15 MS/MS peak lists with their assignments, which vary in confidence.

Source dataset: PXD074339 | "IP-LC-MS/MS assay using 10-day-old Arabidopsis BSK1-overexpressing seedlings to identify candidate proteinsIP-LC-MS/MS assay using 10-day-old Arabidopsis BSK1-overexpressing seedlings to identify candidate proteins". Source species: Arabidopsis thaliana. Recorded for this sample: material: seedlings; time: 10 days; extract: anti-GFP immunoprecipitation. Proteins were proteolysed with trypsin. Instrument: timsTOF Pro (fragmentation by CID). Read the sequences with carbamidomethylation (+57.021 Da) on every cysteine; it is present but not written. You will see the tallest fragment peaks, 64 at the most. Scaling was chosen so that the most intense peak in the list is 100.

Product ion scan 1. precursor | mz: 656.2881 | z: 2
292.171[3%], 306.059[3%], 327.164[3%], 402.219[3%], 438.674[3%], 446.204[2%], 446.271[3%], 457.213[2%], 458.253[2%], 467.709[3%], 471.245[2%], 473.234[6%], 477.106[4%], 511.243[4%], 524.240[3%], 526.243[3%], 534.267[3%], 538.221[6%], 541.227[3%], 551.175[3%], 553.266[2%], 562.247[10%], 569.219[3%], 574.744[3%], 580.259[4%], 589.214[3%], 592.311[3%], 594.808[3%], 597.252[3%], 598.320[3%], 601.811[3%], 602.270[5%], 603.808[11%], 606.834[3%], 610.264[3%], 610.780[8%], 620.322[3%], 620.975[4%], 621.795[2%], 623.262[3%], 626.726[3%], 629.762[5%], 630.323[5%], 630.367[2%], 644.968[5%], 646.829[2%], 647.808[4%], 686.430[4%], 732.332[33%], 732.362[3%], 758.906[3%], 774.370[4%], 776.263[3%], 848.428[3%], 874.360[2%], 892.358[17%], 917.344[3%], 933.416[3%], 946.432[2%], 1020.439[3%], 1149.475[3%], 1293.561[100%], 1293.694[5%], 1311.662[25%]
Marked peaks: {"402.219": "b3-H2O", "467.709": "b7++", "538.221": "y4", "562.247": "b4-H2O", "580.259": "b4", "732.332": "y6", "774.370": "b6", "892.358": "y7", "1020.439": "y8"}
Suggested sequence: QYKCPPCCAK
Estimated probability: 0.90
Other possibilities: none
Chemical formula: C54H86N16O16S3
Backbone bonds with an ion: 5 of 9
Residues the ladder does not order: Q1-Y2, C8-K10

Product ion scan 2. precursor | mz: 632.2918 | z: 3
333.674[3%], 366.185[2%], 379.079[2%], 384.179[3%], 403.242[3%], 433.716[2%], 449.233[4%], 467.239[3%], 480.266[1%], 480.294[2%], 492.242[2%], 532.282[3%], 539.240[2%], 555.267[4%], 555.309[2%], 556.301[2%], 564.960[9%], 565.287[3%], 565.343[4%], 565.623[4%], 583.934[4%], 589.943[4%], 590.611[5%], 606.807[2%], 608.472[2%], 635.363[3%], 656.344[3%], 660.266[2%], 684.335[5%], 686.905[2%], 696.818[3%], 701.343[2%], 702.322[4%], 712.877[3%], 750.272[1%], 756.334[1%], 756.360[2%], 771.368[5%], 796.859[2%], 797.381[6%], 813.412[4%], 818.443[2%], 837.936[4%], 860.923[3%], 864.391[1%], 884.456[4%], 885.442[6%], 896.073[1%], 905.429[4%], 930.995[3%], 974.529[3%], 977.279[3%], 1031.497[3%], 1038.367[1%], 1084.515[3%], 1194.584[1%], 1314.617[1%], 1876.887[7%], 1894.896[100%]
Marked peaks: {"333.674": "y5-H2O++", "433.716": "y7-H2O++", "555.309": "y4", "797.381": "y12++", "864.391": "b7", "1031.497": "y8"}
Suggested sequence: SDVNREYFAEEHDRK
Estimated probability: 0.90
Other possibilities: none
Chemical formula: C80H119N25O29
Backbone bonds with an ion: 3 of 14
Residues the ladder does not order: S1-V3, N4-Y7, F8-E11, H12-K15

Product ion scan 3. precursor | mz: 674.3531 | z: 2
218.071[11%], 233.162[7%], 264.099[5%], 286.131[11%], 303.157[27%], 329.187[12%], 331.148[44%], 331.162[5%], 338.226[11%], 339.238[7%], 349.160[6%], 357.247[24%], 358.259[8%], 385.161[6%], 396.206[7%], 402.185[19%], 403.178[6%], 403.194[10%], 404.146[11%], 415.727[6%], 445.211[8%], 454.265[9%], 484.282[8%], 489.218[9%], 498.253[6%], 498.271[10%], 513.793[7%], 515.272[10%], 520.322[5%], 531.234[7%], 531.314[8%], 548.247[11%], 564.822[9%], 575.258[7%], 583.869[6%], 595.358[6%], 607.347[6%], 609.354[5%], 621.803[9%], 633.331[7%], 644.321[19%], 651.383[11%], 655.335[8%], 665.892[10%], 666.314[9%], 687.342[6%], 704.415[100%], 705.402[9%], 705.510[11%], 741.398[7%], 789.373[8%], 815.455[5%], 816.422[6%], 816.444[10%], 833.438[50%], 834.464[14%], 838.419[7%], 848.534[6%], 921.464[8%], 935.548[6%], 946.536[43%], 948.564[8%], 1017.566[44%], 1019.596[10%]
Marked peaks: {"303.157": "a3", "331.148": "b3", "357.247": "y3", "402.185": "b4", "445.211": "int PSYP", "515.272": "b5", "520.322": "y4", "607.347": "y5", "644.321": "b6", "704.415": "y6", "816.422": "y7-NH3", "833.438": "y7", "946.536": "y8", "1017.566": "y9"}
Suggested sequence: CGIAIEPSYPIK
Estimated probability: 0.99
Other possibilities: none
Chemical formula: C61H98N14O18S
Backbone bonds with an ion: 7 of 11
Residues the ladder does not order: C1-I3, P10-K12

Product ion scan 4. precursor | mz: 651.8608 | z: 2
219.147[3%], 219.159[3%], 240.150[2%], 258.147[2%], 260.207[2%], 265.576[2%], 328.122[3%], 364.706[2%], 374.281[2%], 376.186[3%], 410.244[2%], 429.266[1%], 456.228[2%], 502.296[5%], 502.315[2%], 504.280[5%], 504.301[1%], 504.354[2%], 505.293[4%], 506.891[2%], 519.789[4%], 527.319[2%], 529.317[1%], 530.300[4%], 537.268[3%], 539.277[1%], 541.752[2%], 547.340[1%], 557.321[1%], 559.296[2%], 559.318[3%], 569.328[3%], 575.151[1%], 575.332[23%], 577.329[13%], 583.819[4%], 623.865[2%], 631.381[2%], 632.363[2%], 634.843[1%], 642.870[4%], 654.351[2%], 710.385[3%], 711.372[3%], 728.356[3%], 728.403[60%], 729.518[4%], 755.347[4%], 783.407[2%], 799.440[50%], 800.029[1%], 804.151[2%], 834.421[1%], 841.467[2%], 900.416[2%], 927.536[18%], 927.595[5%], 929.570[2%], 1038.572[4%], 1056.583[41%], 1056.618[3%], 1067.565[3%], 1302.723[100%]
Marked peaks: {"219.147": "a2", "258.147": "int EK", "364.706": "y6++", "376.186": "b3", "502.296": "y4", "504.280": "b4", "519.789": "y9-H2O++", "557.321": "b5-H2O", "569.328": "y10-H2O++", "575.332": "b5", "642.870": "parent-H2O++", "710.385": "y6-H2O", "711.372": "y6-NH3", "728.403": "y6", "783.407": "b7-H2O", "799.440": "y7", "927.536": "y8", "1038.572": "y9-H2O", "1056.583": "y9", "1302.723": "parent"}
Suggested sequence: FVEKAPEEVVR
Estimated probability: 0.99
Other possibilities: none
Chemical formula: C59H95N15O18
Backbone bonds with an ion: 5 of 10
Residues the ladder does not order: F1-V2, P6-E7, E8-R11

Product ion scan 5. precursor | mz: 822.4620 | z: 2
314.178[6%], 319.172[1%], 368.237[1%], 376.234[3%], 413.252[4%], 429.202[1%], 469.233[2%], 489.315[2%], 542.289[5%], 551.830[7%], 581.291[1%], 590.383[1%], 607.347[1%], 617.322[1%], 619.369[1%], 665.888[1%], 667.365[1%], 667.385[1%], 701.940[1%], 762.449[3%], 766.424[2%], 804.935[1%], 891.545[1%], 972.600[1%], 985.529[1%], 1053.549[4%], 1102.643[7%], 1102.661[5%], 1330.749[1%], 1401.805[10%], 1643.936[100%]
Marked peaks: {"314.178": "b3", "542.289": "b5", "551.830": "y9++", "607.347": "y10-H2O++", "665.888": "y11++", "891.545": "y7", "1102.643": "y9", "1401.805": "y12", "1643.936": "parent"}
Suggested sequence: IEAVEPNKNLITFR
Estimated probability: 0.90
Other possibilities: none
Chemical formula: C74H122N20O22
Backbone bonds with an ion: 4 of 13
Organism: Arabidopsis thaliana
Residues the ladder does not order: I1-E2, V4-E5, P6-N7, K8-R14

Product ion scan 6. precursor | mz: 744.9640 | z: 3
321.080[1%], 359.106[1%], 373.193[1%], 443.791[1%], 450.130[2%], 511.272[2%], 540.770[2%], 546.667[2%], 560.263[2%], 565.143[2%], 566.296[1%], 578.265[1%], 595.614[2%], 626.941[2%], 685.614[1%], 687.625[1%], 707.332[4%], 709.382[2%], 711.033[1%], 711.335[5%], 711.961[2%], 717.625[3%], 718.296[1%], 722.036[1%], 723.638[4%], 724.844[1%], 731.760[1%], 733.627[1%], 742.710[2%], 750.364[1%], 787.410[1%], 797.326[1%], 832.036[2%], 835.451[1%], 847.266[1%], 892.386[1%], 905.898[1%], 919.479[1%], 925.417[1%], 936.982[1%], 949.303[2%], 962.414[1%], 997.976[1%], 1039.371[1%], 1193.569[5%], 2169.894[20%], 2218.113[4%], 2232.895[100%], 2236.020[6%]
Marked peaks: {"560.263": "y4", "565.143": "b4", "707.332": "y5", "892.386": "y14++", "1193.569": "y9"}
Suggested sequence: CCEDGM[+15.9949]RDNPM[+15.9949]KFPCQR
Estimated probability: 0.90
Other possibilities: none
Chemical formula: C86H137N29O31S5
Backbone bonds with an ion: 5 of 16
Organism: Bos taurus
Residues the ladder does not order: C1-E3, G5-D8, N9-K12, P14-R17

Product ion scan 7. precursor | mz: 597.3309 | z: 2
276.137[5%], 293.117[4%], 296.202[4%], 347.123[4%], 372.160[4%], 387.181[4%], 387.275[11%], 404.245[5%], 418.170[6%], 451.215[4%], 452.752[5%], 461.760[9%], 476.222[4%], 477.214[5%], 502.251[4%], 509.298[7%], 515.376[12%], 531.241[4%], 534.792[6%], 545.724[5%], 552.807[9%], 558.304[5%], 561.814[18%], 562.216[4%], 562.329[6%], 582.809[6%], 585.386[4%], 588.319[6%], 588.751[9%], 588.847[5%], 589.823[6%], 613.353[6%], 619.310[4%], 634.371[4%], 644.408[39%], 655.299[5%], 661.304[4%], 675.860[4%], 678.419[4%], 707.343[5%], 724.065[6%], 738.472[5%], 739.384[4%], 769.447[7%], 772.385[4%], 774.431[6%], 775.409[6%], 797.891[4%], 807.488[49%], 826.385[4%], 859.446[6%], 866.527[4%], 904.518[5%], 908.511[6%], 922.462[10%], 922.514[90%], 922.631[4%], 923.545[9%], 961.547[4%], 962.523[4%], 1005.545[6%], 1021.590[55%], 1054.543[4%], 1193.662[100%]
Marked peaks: {"387.181": "b4", "387.275": "y3", "404.245": "y6++", "452.752": "y7-H2O++", "461.760": "y7++", "515.376": "y4", "552.807": "y9-H2O++", "561.814": "y9++", "588.319": "parent-H2O++", "644.408": "y5", "661.304": "b6-H2O", "807.488": "y6", "922.514": "y7", "1021.590": "y8", "1193.662": "parent"}
Suggested sequence: ATVDYEKIVR
Estimated probability: 0.99
Other possibilities: none
Chemical formula: C53H88N14O17
Backbone bonds with an ion: 7 of 9
Residues the ladder does not order: I8-R10

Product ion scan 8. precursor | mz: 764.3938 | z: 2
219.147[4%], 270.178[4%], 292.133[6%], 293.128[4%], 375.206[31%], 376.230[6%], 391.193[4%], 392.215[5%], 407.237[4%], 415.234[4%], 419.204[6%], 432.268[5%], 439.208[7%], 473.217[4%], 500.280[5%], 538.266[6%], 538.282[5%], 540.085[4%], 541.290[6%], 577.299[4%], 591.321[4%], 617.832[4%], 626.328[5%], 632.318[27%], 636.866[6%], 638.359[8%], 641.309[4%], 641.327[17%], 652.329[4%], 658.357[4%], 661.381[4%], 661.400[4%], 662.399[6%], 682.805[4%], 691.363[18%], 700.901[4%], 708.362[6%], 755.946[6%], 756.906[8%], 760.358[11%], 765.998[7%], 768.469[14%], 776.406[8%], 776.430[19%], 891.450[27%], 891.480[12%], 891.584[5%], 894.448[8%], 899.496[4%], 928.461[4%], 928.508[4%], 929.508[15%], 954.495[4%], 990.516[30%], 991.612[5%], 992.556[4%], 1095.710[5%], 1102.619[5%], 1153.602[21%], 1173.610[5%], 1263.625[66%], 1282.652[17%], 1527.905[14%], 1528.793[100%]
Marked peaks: {"219.147": "a2", "375.206": "b3", "538.266": "b4", "632.318": "y10-H2O++", "641.309": "y10++", "661.381": "y5", "776.406": "y6", "891.450": "y7", "990.516": "y8", "1263.625": "y10-H2O"}
Suggested sequence: FVQYVDDCVVKR
Estimated probability: 0.90
Other possibilities: none
Chemical formula: C68H106N18O20S
Backbone bonds with an ion: 6 of 11
Residues the ladder does not order: F1-V2, C8-R12

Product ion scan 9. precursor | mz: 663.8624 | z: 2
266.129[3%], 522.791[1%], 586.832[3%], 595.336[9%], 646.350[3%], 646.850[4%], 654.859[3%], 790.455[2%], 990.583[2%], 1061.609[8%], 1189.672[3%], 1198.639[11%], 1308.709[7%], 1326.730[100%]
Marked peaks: {"266.129": "b2", "522.791": "y9-NH3++", "586.832": "y10-NH3++", "595.336": "y10++", "654.859": "parent-H2O++", "790.455": "y6", "990.583": "y8", "1061.609": "y9", "1189.672": "y10", "1326.730": "parent"}
Suggested sequence: HQASLKTEREK
Estimated probability: 0.90
Other possibilities: none
Chemical formula: C55H95N19O19
Backbone bonds with an ion: 4 of 10
Residues the ladder does not order: S4-L5, K6-K11

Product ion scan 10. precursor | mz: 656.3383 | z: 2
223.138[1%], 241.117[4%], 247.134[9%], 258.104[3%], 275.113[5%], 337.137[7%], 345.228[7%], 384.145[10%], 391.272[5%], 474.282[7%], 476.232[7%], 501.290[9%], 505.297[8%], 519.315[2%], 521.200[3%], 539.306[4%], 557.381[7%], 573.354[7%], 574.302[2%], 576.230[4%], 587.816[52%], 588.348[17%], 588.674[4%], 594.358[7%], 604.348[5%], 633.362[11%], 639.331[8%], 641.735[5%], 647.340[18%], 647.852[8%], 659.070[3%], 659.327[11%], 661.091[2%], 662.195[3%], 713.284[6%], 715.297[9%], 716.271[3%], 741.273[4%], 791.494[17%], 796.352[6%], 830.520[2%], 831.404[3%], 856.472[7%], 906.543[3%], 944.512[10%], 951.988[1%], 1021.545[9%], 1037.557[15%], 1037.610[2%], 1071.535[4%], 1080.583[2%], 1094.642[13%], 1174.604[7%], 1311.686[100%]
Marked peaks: {"247.134": "a2", "345.228": "y3", "521.200": "b4", "587.816": "y10++", "647.340": "parent-H2O++", "741.273": "b6", "791.494": "y7", "1037.557": "y9", "1174.604": "y10", "1311.686": "parent"}
Suggested sequence: HHMDGYLLLGR
Estimated probability: 0.98
Other possibilities: none
Chemical formula: C58H90N18O15S
Backbone bonds with an ion: 5 of 10
Residues the ladder does not order: M3-D4, G5-Y6, L9-R11

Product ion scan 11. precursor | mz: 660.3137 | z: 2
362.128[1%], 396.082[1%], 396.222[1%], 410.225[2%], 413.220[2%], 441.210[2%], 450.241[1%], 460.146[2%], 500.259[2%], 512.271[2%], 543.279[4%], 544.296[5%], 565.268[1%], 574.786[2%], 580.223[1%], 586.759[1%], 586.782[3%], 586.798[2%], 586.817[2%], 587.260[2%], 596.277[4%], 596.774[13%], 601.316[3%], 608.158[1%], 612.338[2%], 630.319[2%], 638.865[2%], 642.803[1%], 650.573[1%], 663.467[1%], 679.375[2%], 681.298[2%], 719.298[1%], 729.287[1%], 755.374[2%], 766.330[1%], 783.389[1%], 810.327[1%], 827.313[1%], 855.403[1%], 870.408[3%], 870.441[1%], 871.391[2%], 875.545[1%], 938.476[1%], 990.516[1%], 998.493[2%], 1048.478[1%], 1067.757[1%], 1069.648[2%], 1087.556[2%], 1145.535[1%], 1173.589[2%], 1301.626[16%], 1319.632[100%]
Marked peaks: {"450.241": "b4", "543.279": "y9++", "565.268": "b5", "586.782": "y10++", "587.260": "b10++", "755.374": "y6", "870.408": "y7", "998.493": "y8", "1319.632": "parent"}
Suggested sequence: FSSKDDRYSSK
Estimated probability: 0.90
Other possibilities: none
Chemical formula: C56H86N16O21
Backbone bonds with an ion: 6 of 10
Residues the ladder does not order: D6-S10

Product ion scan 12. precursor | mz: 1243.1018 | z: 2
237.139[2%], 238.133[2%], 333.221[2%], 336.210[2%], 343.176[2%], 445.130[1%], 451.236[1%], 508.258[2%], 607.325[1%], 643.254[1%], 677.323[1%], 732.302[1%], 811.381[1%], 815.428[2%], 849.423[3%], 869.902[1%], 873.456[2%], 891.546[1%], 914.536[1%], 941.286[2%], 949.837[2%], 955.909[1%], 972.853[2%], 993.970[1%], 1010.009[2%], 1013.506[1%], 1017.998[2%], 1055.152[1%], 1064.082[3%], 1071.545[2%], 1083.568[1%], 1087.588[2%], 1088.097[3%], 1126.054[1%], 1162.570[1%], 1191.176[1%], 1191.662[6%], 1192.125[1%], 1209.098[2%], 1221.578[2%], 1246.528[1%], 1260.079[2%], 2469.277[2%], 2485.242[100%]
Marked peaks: {"237.139": "b2", "333.221": "y3", "336.210": "b3", "451.236": "b4", "508.258": "b5", "607.325": "b6", "1017.998": "y19++", "2485.242": "parent"}
Suggested sequence: VHVDGVGESDFNISPDEIIESVK
Estimated probability: 0.60
Other possibilities: none

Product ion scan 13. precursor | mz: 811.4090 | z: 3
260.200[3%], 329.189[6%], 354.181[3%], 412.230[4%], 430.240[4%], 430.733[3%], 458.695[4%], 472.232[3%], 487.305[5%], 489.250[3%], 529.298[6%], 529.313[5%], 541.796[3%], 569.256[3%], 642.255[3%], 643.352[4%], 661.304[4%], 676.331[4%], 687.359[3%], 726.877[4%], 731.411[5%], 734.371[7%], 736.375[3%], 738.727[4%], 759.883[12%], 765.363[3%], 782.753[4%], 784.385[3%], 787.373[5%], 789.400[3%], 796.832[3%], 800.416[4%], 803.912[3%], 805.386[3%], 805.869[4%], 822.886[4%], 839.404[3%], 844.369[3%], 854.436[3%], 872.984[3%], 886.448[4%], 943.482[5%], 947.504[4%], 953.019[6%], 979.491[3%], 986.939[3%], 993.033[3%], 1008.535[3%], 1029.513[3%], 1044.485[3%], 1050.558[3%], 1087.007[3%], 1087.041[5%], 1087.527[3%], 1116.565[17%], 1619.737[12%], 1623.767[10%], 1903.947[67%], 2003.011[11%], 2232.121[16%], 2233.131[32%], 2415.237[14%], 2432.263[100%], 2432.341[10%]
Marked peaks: {"260.200": "y2", "430.733": "y7++", "529.298": "b5", "643.352": "y5-NH3", "731.411": "y6", "734.371": "b14-H2O++", "1029.513": "b19++", "1116.565": "y20++", "1903.947": "y17", "2003.011": "y18", "2232.121": "y20", "2233.131": "y20 isotope"}
Suggested sequence: SITQVPTEKDSEGLSEAERDLK
Estimated probability: 0.90
Other possibilities: none
Chemical formula: C101H170N28O41
Backbone bonds with an ion: 7 of 21
Residues the ladder does not order: S1-I2, T3-Q4, P6-S15, A17-R19, L21-K22

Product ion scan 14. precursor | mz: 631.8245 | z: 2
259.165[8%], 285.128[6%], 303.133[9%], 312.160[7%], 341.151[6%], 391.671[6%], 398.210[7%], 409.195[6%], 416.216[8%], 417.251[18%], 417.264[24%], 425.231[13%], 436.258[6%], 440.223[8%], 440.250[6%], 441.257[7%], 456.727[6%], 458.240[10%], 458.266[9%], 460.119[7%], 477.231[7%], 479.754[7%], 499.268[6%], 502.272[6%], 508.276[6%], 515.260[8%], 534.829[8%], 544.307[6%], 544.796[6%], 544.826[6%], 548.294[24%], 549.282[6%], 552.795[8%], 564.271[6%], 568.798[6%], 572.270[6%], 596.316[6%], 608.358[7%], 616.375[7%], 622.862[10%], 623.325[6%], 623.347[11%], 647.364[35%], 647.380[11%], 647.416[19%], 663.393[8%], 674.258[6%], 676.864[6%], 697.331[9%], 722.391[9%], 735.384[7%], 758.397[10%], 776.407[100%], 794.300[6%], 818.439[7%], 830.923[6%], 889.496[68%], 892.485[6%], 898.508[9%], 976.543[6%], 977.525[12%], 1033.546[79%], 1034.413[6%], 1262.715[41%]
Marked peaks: {"303.133": "int SAGS", "417.251": "y3", "479.754": "y8-H2O++", "508.276": "y9-H2O++", "548.294": "y4", "552.795": "y10++", "596.316": "y11++", "623.325": "parent-NH3++", "647.364": "y5", "758.397": "y6-H2O", "776.407": "y6", "889.496": "y7", "1033.546": "y9"}
Suggested sequence: ASAGSLEVMELR
Estimated probability: 0.99
Other possibilities: none
Chemical formula: C52H91N15O19S
Backbone bonds with an ion: 8 of 11
Residues the ladder does not order: G4-S5, E10-R12

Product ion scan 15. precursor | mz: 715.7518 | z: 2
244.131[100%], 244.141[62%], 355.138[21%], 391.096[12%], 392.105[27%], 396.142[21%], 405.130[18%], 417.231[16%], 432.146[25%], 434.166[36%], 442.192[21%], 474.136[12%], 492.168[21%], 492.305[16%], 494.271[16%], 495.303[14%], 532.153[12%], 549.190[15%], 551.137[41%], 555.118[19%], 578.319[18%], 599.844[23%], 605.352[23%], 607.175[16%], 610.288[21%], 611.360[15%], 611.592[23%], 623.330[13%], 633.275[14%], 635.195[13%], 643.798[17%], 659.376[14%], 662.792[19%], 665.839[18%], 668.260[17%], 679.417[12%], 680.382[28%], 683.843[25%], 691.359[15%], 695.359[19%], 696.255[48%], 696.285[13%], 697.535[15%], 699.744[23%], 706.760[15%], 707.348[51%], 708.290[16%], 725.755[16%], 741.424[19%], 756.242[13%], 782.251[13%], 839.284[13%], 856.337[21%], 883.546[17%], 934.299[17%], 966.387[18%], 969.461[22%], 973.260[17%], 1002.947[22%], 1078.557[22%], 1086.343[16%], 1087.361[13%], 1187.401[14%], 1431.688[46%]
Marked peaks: {"244.131": "y2", "442.192": "y4-H2O", "549.190": "b4", "668.260": "a5", "696.255": "b5", "706.760": "parent-H2O++", "1086.343": "b8", "1187.401": "b9"}
Suggested sequence: CLCDFCDDTPQ
Estimated probability: 0.90
Other possibilities: none
Chemical formula: C56H83N15O23S3
Backbone bonds with an ion: 4 of 10
Residues the ladder does not order: C1-D4, C6-D8, P10-Q11